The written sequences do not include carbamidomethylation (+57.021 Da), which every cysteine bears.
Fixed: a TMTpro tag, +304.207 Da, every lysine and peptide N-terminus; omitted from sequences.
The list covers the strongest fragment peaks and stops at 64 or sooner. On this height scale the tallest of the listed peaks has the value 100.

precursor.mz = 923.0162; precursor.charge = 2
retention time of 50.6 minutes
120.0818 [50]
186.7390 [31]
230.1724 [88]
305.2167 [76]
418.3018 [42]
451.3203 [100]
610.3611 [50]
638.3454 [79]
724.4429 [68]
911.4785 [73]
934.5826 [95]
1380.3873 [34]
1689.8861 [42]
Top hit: EGFLCPLCLK
Certainty: 90%
Error: -0.4 ppm; Explained intensity: 71%; Bond coverage: 4 of 9; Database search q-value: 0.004; Organism: Mus musculus; Order taken from the database: E1-F3, L4-C5, P6-L7, C8-L9
Peak labels: 451.32 (y1+); 724.44 (y3+); 934.58 (y5+); 638.35 (b3+); 911.48 (b5+); 610.36 (a3+); 120.08 (Imm-F); 305.22 (cleaved tag)

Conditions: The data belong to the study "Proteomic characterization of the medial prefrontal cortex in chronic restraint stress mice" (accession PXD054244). The biological material was derived from Mus musculus. The digestion used trypsin. MS instrument: Orbitrap Fusion Lumos.